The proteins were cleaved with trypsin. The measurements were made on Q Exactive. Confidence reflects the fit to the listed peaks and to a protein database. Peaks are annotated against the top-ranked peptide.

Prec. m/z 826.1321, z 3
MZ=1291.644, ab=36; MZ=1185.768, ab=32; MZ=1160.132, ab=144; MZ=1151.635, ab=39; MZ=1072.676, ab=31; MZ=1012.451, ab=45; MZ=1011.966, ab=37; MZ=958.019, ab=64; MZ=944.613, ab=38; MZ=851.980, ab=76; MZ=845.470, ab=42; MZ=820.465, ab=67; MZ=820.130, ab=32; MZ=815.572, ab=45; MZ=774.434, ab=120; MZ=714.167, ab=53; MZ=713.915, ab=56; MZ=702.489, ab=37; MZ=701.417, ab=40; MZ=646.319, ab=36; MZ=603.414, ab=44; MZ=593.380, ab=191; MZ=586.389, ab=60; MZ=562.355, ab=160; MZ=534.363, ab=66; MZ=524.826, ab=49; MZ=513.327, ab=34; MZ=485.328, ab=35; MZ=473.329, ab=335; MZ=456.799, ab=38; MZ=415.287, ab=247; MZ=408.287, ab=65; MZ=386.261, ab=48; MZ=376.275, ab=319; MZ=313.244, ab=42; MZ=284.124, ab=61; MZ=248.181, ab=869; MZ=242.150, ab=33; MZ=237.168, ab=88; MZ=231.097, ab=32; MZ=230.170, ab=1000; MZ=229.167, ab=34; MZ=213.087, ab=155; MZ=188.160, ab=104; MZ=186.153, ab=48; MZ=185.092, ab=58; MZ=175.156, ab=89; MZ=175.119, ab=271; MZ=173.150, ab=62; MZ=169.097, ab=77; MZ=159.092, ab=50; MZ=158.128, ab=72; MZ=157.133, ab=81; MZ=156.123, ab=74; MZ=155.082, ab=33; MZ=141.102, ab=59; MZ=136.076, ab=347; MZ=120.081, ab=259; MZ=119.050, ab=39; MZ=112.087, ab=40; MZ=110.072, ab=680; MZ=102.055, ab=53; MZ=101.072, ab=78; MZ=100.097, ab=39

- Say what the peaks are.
  175.119 is y1; 603.414 is y3; 702.489 is y4; 815.572 is y5; 408.287 is y5²⁺; 944.613 is y6; 1072.676 is y7; 593.380 is y8²⁺; 701.417 is y10²⁺; 851.980 is y13²⁺; 958.019 is y15²⁺; 415.287 is b2; 562.355 is b3; 774.434 is b5; 845.470 is b6; 1291.644 is b10; 646.319 is b10²⁺; 1151.635 is b17²⁺; 586.389 is y3-NH3; 534.363 is a3; 820.130 is parent-H2O³⁺; 820.465 is parent-NH3³⁺; 284.124 is int PDA; 101.072 is immonium Q; 102.055 is immonium E; 112.087 is immonium R-NH3; 120.081 is immonium F; 230.170 is tag ion

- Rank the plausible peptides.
  GK[+229.1629]FPDATETDLQELVAK[+229.1629]R (0.99)

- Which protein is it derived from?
  Vitamin D-binding protein (GC, Q3MHN5), residues 427 to 444; it is shared, with other genes numbering 1.

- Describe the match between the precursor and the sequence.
  The calculated value is m/z 826.1319, and the resulting error is +0.2 ppm.